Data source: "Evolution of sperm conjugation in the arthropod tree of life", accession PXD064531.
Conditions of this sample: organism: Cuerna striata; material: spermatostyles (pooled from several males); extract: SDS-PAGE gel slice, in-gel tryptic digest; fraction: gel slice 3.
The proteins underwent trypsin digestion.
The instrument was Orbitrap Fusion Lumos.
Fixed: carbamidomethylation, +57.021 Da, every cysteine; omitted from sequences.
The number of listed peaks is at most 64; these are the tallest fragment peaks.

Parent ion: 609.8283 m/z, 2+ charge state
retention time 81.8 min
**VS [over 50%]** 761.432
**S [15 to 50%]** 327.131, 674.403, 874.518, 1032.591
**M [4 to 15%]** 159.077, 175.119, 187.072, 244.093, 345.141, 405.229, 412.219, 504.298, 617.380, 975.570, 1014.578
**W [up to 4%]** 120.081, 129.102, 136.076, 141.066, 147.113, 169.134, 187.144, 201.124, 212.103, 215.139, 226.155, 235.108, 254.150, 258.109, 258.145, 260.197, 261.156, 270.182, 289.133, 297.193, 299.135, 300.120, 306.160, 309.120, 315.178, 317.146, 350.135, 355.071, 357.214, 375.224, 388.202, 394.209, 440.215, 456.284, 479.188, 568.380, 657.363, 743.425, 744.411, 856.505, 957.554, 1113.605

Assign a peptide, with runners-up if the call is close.
DAGTISGLVVMR
Assignment confidence: very strong, 99%
Also possible: -

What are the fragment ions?
159.077: a2
175.119: y1
187.072: b2
187.144: int TI-CO
201.124: int IS
215.139: int TI
244.093: b3
258.145: int ISG
270.182: int GLV
289.133: y2-NH3
306.160: y2
317.146: a4
327.131: b4-H2O
345.141: b4
357.214: int SGLV
388.202: y3-NH3
405.229: y3
440.215: b5-H2O
504.298: y4
617.380: y5
674.403: y6
743.425: y7-H2O
744.411: y7-NH3
761.432: y7
856.505: y8-H2O
874.518: y8
957.554: y9-H2O
975.570: y9
1014.578: y10-H2O
1032.591: y10

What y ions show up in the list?
y1, y2, y3, y4, y5, y6, y7, y8, y9 and y10.

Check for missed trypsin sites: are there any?
No missed sites.

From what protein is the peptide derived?
Uncharacterized protein (g.33059, A0A1B6FP92, Cuerna arida), residues 189 to 200.